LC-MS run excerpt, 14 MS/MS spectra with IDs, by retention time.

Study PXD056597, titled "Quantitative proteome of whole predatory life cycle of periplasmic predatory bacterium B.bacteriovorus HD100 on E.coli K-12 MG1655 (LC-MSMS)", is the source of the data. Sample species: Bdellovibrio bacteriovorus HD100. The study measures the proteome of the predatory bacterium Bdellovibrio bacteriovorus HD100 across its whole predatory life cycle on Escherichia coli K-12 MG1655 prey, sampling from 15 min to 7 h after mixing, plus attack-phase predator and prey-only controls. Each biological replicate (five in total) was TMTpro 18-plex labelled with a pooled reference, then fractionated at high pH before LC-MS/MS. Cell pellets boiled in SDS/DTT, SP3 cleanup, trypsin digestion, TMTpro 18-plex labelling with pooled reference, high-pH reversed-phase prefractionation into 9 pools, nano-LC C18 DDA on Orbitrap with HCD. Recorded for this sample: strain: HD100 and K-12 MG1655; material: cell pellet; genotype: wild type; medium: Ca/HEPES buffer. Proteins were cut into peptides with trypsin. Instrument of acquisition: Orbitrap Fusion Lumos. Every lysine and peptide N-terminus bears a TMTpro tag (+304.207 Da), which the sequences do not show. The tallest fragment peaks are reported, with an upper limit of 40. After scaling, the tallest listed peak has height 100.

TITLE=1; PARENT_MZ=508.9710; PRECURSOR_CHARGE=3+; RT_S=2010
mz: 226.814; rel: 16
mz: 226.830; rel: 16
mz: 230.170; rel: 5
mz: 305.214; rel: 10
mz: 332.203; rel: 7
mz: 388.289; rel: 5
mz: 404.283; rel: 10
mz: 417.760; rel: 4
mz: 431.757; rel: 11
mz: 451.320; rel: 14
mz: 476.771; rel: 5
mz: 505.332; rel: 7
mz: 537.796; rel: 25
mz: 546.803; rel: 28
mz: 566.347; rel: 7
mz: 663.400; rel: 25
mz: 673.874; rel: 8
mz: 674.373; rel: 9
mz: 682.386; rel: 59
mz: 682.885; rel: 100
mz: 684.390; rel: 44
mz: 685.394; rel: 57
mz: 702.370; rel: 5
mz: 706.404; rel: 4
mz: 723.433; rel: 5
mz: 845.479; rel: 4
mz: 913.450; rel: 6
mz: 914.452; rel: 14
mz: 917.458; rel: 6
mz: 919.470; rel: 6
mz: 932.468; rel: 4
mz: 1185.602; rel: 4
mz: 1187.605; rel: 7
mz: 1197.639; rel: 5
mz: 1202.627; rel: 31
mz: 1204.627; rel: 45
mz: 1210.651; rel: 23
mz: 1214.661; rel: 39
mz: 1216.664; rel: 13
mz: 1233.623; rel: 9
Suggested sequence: VTNSRPDK
Match confidence: confident
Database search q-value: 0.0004 | Species: Bdellovibrio bacteriovorus | Order not fixed by the main ion series: N3-S4
Interpreted peaks: 451.320 = y1; 566.347 = y2; 663.400 = y3; 332.203 = y3^2; 404.283 = b1; 505.332 = b2; 706.404 = b4; 431.757 = b5^2; 537.796 = b7^2; 845.479 = b5-NH3; 305.214 = cleaved tag

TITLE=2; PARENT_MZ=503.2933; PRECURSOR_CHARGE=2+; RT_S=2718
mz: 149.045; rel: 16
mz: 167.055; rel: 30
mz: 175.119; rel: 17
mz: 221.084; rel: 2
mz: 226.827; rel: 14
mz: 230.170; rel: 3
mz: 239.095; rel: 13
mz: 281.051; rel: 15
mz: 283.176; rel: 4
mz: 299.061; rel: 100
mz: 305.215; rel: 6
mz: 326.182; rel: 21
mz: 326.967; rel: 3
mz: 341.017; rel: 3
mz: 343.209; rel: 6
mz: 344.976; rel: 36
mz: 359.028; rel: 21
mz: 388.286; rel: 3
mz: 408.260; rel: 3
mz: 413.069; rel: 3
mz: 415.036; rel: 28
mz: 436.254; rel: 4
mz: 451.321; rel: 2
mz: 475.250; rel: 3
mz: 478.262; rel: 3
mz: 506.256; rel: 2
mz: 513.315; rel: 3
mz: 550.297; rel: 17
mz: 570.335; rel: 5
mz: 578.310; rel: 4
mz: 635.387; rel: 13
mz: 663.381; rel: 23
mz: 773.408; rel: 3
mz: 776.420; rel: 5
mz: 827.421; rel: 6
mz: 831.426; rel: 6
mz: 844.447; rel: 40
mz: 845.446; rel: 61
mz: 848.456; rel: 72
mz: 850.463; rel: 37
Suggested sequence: MGGLPAR
Match confidence: confident
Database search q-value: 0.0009 | Species: Bdellovibrio bacteriovorus | Order not fixed by the main ion series: P5-A6
Interpreted peaks: 175.119 = y1; 343.209 = y3; 513.315 = y5; 570.335 = y6; 436.254 = b1; 550.297 = b3; 663.381 = b4; 326.182 = y3-NH3; 408.260 = a1; 635.387 = a4; 305.215 = cleaved tag

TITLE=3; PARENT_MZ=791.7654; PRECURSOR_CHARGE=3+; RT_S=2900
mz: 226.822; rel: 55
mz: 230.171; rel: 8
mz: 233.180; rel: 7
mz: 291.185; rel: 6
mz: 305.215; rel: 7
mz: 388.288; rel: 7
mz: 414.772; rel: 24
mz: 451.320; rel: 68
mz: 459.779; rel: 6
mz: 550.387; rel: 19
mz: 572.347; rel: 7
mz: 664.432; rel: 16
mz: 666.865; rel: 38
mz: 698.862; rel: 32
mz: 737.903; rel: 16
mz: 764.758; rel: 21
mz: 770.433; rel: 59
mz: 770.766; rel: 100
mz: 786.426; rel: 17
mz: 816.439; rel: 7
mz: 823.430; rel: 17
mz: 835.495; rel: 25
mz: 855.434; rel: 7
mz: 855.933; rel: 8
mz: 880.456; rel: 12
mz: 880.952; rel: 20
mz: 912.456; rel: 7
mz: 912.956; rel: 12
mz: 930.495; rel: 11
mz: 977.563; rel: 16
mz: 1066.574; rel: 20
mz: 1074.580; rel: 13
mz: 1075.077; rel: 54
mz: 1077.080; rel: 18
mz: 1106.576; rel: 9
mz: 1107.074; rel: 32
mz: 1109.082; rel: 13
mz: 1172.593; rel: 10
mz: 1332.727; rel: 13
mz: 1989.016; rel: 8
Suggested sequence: AGRPM(ox)IYTADAAGNNVK
Match confidence: fairly confident
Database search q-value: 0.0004 | Species: Bdellovibrio bacteriovorus | Order not fixed by the main ion series: A1-D10, G13-N14
Interpreted peaks: 451.320 = y1; 550.387 = y2; 664.432 = y3; 835.495 = y5; 977.563 = y7; 698.862 = b10^2; 855.434 = b14^2; 912.456 = b15^2; 1074.580 = y8-H2O; 572.347 = b3-NH3; 816.439 = b5-NH3; 1332.727 = b10-CH4SO; 770.433 = precursor-CH4SO^3; 305.215 = cleaved tag; 770.766 = precursor-CH4SO^3 M+1; 855.933 = b14^2 M+1; 912.956 = b15^2 M+1

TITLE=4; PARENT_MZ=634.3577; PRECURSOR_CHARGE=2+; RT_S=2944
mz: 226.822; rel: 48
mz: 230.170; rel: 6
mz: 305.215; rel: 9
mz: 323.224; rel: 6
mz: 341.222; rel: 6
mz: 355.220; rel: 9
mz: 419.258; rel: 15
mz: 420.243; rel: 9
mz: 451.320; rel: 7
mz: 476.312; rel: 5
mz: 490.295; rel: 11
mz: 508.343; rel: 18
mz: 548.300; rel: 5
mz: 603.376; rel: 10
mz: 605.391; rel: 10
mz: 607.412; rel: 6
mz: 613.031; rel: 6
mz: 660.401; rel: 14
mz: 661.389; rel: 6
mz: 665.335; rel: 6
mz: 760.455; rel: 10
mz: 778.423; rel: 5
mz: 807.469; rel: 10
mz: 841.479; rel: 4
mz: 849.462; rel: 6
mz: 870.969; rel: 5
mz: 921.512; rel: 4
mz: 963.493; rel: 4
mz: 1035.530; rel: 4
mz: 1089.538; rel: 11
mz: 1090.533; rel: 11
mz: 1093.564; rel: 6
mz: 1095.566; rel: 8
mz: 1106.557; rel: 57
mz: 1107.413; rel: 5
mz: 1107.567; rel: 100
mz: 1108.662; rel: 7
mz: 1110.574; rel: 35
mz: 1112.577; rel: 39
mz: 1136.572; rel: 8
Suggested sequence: NAIGFNTAR
Match confidence: fairly confident
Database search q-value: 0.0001 | Species: Bdellovibrio bacteriovorus | Order not fixed by the main ion series: T7-R9
Interpreted peaks: 665.335 = y6; 778.423 = y7; 849.462 = y8; 419.258 = b1; 490.295 = b2; 603.376 = b3; 660.401 = b4; 807.469 = b5; 921.512 = b6; 305.215 = cleaved tag

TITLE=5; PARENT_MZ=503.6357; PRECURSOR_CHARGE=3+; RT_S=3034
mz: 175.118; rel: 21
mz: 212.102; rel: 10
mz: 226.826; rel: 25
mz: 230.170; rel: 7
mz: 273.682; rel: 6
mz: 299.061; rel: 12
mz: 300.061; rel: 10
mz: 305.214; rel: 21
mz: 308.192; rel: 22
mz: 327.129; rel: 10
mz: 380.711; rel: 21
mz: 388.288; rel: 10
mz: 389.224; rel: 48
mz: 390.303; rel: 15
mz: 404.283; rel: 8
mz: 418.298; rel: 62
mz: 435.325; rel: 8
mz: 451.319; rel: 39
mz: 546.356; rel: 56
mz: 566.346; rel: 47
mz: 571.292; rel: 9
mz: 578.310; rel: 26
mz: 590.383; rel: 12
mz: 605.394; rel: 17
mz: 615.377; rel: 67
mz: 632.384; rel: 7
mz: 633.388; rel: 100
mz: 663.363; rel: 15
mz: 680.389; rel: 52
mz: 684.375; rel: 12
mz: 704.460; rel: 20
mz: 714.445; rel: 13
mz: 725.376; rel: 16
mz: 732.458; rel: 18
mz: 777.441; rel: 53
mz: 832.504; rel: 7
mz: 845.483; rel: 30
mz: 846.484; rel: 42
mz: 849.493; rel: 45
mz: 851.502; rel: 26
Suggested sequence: LQSVPNDK
Match confidence: confident
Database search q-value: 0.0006 | Species: Bdellovibrio bacteriovorus | Order not fixed by the main ion series: none
Interpreted peaks: 451.319 = y1; 566.346 = y2; 680.389 = y3; 777.441 = y4; 389.224 = y4^2; 418.298 = b1; 546.356 = b2; 633.388 = b3; 732.458 = b4; 663.363 = y3-NH3; 380.711 = y4-NH3^2; 615.377 = b3-H2O; 714.445 = b4-H2O; 390.303 = a1; 605.394 = a3; 704.460 = a4; 212.102 = internal PN; 327.129 = internal PND; 305.214 = cleaved tag

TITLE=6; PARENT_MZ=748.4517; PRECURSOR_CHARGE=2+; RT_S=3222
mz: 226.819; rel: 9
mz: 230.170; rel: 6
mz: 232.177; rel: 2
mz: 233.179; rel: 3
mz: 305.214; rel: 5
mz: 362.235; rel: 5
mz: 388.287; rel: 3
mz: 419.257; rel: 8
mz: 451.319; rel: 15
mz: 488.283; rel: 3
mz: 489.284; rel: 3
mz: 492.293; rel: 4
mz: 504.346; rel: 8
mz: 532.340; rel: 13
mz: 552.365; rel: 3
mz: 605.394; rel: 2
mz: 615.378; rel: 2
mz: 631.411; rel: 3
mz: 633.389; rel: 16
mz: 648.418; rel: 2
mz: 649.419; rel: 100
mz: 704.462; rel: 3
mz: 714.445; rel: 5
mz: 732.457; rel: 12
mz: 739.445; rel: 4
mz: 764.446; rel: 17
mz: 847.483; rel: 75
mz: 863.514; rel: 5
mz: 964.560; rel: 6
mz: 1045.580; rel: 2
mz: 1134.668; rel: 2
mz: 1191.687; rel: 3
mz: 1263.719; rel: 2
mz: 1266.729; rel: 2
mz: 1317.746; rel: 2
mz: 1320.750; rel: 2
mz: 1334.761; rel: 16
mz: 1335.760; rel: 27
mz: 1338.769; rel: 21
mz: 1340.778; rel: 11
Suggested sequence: GGITVDPTK
Match confidence: confident
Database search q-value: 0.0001 | Species: Bdellovibrio bacteriovorus | Order not fixed by the main ion series: none
Interpreted peaks: 451.319 = y1; 552.365 = y2; 649.419 = y3; 764.446 = y4; 863.514 = y5; 964.560 = y6; 1134.668 = y8; 362.235 = b1; 419.257 = b2; 532.340 = b3; 633.389 = b4; 732.457 = b5; 847.483 = b6; 1045.580 = b8; 631.411 = y3-H2O; 615.378 = b4-H2O; 714.445 = b5-H2O; 504.346 = a3; 605.394 = a4; 704.462 = a5; 739.445 = precursor-H2O^2; 305.214 = cleaved tag

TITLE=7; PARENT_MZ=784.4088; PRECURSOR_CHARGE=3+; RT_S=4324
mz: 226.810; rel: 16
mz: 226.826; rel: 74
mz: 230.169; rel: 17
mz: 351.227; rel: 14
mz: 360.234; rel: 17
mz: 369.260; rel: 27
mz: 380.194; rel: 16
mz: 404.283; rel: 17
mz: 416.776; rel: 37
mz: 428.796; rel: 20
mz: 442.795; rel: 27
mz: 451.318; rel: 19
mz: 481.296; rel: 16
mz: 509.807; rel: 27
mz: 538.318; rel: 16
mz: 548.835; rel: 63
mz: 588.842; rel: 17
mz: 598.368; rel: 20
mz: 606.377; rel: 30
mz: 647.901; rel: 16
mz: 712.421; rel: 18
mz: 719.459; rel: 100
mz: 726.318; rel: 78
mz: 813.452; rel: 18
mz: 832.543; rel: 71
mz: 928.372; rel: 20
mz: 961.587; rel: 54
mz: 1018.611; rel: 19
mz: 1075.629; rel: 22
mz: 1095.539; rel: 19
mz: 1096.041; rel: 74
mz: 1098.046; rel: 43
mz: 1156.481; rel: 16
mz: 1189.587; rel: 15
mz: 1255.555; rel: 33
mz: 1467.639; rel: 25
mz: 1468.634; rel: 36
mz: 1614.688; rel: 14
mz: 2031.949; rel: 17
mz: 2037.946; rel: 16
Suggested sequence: KFPDVVESDSWYDR
Match confidence: confident
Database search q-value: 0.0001 | Species: Bdellovibrio bacteriovorus | Order not fixed by the main ion series: P3-D4, S8-D9, S10-R14
Interpreted peaks: 726.318 = y5; 928.372 = y7; 1156.481 = y9; 1255.555 = y10; 1467.639 = y12; 1614.688 = y13; 369.260 = b1^2; 442.795 = b2^2; 548.835 = b4^2; 598.368 = b5^2; 647.901 = b6^2; 712.421 = b7^2; 813.452 = b9^2; 1468.634 = y12 M+1

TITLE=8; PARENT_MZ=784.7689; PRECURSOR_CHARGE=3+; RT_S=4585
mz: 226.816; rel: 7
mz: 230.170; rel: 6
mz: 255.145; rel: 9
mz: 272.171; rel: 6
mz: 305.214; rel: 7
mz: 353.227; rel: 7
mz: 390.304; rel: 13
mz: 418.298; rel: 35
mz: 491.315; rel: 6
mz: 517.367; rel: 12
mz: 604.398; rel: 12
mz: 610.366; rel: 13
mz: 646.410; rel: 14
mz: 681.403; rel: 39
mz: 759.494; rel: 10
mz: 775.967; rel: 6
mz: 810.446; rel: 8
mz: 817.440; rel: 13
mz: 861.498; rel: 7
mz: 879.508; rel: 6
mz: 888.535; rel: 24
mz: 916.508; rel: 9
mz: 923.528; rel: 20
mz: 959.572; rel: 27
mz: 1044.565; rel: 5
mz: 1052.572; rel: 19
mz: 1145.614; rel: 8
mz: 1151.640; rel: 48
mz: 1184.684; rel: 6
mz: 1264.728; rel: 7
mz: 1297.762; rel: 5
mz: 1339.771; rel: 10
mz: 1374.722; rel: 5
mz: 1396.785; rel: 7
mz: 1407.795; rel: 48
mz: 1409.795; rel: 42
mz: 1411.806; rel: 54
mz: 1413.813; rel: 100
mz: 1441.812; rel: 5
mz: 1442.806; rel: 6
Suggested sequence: SVITSSVTQTQVSLELAER
Match confidence: fairly confident
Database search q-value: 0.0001 | Species: Bdellovibrio bacteriovorus | Order not fixed by the main ion series: S1-V2, T4-S6, T8-Q9, S13-R19
Interpreted peaks: 817.440 = y7; 916.508 = y8; 1044.565 = y9; 1145.614 = y10; 1374.722 = y12; 491.315 = b2; 604.398 = b3; 879.508 = b6; 861.498 = b6-H2O; 305.214 = cleaved tag
Apparently also in the isolation window: IVELEAPQLPR, 2+, precursor 784.97. Ions: 272.171 = y2; 517.367 = b2; 610.366 = y5; 646.410 = b3; 681.403 = y6; 759.494 = b4; 810.446 = y7; 888.535 = b5; 923.528 = y8; 959.572 = b6; 1052.572 = y9; 1151.640 = y10; 1184.684 = b8; 1297.762 = b9

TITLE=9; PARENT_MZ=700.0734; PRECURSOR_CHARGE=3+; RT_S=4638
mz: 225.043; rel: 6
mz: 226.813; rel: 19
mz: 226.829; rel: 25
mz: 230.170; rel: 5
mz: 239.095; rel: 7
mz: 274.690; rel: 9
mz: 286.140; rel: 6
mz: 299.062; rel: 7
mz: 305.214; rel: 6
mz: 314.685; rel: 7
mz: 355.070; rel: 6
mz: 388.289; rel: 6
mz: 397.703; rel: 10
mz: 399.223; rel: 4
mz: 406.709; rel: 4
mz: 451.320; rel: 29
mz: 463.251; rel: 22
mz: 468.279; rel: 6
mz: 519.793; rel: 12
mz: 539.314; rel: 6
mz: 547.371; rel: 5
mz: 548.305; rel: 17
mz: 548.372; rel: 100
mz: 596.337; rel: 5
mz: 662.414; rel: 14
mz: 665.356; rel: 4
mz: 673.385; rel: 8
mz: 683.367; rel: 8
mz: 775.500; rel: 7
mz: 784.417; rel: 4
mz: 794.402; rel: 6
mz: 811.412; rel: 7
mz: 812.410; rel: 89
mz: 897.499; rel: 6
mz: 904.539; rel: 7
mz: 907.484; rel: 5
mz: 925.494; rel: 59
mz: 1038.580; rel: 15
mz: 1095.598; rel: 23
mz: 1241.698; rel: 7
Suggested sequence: YAGSEIIGVELNPK
Match confidence: confident
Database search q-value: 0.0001 | Species: Bdellovibrio bacteriovorus | Order not fixed by the main ion series: none
Interpreted peaks: 451.320 = y1; 548.372 = y2; 274.690 = y2^2; 662.414 = y3; 775.500 = y4; 904.539 = y5; 468.279 = b1; 539.314 = b2; 596.337 = b3; 683.367 = b4; 812.410 = b5; 925.494 = b6; 1038.580 = b7; 1095.598 = b8; 665.356 = b4-H2O; 794.402 = b5-H2O; 907.484 = b6-H2O; 784.417 = a5; 897.499 = a6; 286.140 = internal GVE; 399.223 = internal IGVE; 305.214 = cleaved tag

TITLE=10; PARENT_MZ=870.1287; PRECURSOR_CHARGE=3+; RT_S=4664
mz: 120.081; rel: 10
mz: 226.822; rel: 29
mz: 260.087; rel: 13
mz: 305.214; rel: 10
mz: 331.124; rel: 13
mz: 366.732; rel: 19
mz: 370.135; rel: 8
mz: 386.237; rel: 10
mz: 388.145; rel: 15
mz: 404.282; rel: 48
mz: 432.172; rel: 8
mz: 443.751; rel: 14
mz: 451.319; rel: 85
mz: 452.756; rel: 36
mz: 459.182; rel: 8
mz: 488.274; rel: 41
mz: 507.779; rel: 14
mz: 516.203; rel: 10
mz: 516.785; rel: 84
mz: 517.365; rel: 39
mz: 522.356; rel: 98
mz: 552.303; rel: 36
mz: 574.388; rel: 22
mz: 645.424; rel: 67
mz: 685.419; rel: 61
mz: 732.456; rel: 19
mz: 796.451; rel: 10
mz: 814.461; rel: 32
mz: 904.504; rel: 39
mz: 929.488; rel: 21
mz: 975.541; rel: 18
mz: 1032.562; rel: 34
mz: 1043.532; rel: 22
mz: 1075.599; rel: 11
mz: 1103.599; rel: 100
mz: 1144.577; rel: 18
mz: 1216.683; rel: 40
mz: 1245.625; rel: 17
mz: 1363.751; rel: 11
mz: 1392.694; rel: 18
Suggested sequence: VLGASGDAGAIFTTNDEYAK
Match confidence: confident
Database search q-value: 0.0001 | Species: Bdellovibrio bacteriovorus | Order not fixed by the main ion series: G6-D7
Interpreted peaks: 451.319 = y1; 522.356 = y2; 685.419 = y3; 814.461 = y4; 929.488 = y5; 1043.532 = y6; 1144.577 = y7; 1245.625 = y8; 1392.694 = y9; 404.282 = b1; 517.365 = b2; 574.388 = b3; 645.424 = b4; 732.456 = b5; 904.504 = b7; 975.541 = b8; 1032.562 = b9; 1103.599 = b10; 1216.683 = b11; 1363.751 = b12; 796.451 = y4-H2O; 1075.599 = a10; 260.087 = internal SGD; 331.124 = internal TND; 432.172 = internal TTND; 120.081 = imm. F; 305.214 = cleaved tag

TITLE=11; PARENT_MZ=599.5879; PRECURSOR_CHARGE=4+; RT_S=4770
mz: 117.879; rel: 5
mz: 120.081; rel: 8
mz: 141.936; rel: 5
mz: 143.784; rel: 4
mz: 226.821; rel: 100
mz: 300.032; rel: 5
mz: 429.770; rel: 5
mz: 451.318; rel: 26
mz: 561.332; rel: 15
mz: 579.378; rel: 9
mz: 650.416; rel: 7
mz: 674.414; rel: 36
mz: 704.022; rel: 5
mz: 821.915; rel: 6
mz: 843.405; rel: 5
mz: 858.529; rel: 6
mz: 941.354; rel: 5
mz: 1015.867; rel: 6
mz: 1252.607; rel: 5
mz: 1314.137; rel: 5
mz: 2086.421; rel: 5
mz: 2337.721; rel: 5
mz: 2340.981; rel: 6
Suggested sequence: NAALIALSEVNTDEAQK
Match confidence: fairly confident
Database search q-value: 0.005 | Species: Bdellovibrio bacteriovorus | Order not fixed by the main ion series: N1-A3, I5-A6, L7-E14
Interpreted peaks: 451.318 = y1; 579.378 = y2; 650.416 = y3; 561.332 = b3; 674.414 = b4; 858.529 = b6

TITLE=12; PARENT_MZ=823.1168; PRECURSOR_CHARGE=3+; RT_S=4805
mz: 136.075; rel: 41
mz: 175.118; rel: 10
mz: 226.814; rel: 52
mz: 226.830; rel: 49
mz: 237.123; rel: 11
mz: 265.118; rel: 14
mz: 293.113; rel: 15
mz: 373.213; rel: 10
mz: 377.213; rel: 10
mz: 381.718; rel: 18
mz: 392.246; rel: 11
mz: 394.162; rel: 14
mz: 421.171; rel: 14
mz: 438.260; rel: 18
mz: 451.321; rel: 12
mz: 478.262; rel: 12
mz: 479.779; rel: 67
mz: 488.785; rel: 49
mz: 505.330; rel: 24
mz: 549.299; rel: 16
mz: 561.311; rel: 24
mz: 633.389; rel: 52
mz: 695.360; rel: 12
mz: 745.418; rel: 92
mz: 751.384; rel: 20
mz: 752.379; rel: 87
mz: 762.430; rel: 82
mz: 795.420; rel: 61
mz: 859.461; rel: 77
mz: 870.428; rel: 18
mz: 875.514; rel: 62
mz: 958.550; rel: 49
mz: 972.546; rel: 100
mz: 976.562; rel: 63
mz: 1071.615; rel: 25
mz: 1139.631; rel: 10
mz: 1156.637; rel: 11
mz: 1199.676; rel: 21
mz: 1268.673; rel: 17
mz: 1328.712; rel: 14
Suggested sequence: SLQELTYEQVINPVATTTR
Match confidence: confident
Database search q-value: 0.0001 | Species: Bdellovibrio bacteriovorus | Order not fixed by the main ion series: P13-V14
Interpreted peaks: 175.118 = y1; 377.213 = y3; 478.262 = y4; 549.299 = y5; 745.418 = y7; 373.213 = y7^2; 859.461 = y8; 972.546 = y9; 1071.615 = y10; 1199.676 = y11; 1328.712 = y12; 392.246 = b1; 505.330 = b2; 633.389 = b3; 762.430 = b4; 875.514 = b5; 976.562 = b6; 1139.631 = b7; 1268.673 = b8; 958.550 = b6-H2O; 237.123 = internal TY-CO; 265.118 = internal TY; 293.113 = internal YE; 394.162 = internal TYE; 421.171 = internal YEQ; 136.075 = imm. Y

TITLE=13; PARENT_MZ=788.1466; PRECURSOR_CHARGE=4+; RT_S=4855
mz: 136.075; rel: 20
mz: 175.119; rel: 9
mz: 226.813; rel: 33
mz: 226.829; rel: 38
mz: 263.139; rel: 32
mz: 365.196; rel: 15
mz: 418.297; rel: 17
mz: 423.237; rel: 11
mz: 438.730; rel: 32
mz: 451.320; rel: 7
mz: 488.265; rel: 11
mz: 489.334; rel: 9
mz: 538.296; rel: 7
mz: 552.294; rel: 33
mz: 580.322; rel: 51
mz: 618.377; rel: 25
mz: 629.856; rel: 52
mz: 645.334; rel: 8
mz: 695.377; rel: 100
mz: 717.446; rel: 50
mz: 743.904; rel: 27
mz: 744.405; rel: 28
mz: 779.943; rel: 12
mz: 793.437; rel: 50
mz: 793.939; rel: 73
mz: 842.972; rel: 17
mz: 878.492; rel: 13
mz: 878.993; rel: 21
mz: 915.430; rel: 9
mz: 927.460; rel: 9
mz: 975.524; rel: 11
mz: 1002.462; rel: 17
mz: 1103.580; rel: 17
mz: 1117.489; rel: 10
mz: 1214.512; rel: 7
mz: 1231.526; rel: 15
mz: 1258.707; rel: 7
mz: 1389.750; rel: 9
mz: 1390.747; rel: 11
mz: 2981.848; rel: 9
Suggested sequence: NNRLELDVMPVVAYNDSQSNYTFR
Match confidence: confident
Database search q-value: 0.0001 | Species: Bdellovibrio bacteriovorus | Order not fixed by the main ion series: N1-D7, Q18-Y21, T22-F23
Interpreted peaks: 175.119 = y1; 423.237 = y3; 915.430 = y7; 1002.462 = y8; 1117.489 = y9; 1231.526 = y10; 580.322 = b7^2; 1258.707 = b8; 629.856 = b8^2; 1389.750 = b9; 695.377 = b9^2; 743.904 = b10^2; 793.437 = b11^2; 842.972 = b12^2; 878.492 = b13^2; 1214.512 = y10-NH3; 136.075 = imm. Y; 744.405 = b10^2 M+1; 793.939 = b11^2 M+1; 878.993 = b13^2 M+1; 1390.747 = b9 M+1

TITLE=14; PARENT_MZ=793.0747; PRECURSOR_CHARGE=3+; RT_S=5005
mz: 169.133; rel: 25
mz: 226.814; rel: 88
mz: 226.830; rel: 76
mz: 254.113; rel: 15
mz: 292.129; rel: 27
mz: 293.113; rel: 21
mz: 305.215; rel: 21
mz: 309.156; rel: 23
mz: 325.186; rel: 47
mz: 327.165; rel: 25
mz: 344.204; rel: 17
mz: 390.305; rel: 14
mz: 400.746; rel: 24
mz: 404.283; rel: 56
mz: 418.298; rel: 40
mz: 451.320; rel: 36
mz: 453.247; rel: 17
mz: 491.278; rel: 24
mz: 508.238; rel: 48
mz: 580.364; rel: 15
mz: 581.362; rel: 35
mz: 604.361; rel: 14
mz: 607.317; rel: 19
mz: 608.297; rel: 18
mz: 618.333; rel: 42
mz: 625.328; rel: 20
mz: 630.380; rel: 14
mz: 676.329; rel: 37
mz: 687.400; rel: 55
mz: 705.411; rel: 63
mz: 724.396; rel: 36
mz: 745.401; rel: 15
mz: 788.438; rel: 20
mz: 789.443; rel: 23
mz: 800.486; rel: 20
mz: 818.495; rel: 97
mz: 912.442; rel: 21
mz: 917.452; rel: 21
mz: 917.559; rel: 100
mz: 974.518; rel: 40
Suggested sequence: VPEGDDASTGAVWGLPQAFR
Match confidence: fairly confident
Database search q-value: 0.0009 | Species: Bdellovibrio bacteriovorus | Order not fixed by the main ion series: P2-E3, A7-V12, G14-L15, P16-R20
Interpreted peaks: 618.333 = y5; 788.438 = y7; 974.518 = y8; 404.283 = b1; 630.380 = b3; 687.400 = b4; 917.452 = b6; 305.215 = cleaved tag